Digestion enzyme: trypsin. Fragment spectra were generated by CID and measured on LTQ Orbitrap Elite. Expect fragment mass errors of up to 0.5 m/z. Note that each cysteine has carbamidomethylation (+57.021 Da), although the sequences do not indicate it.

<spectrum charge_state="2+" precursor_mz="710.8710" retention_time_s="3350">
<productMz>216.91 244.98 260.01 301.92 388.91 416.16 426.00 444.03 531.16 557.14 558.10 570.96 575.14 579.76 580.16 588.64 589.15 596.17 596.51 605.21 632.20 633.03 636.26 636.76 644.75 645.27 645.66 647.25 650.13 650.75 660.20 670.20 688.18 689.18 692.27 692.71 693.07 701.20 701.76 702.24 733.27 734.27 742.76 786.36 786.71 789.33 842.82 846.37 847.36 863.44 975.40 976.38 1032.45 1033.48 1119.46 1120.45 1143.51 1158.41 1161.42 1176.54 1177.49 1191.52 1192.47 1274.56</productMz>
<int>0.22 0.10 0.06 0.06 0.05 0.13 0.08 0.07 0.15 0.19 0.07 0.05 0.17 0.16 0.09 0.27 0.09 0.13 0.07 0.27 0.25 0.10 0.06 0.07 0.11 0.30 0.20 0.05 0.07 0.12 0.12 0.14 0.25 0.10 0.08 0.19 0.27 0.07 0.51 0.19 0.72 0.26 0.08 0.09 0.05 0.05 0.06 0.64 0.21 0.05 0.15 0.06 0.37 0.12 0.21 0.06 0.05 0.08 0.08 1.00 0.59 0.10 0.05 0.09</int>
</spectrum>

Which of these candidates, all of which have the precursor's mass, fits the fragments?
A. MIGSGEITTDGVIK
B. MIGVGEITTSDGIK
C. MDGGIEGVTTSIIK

A, peptide MIGSGEITTDGVIK. Count of matched b and y ions: 20 for A, 9 for B and 6 for C.

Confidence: 99%
Matched peaks: a2 = 216.91 | b2 = 244.98 | y2 = 260.01 | b3 = 301.92 | b4 = 388.91 | y4 = 416.16 | y5 = 531.16 | b6-H2O = 557.14 | b6 = 575.14 | y12^2+ = 588.64 | y6 = 632.20 | y6 13C = 633.03 | y13-H2O^2+ = 636.26 | y13^2+ = 645.27 | a7 = 660.20 | b7-H2O = 670.20 | b7 = 688.18 | b7 13C = 689.18 | parent-H2O^2+ = 701.76 | y7 = 733.27 | y7 13C = 734.27 | b8 = 789.33 | y8 = 846.37 | y8 13C = 847.36 | y9 = 975.40 | y9 13C = 976.38 | y10 = 1032.45 | y10 13C = 1033.48 | y11 = 1119.46 | y11 13C = 1120.45 | b12-H2O = 1143.51 | b12 = 1161.42 | y12 = 1176.54 | y12 13C = 1177.49 | b13 = 1274.56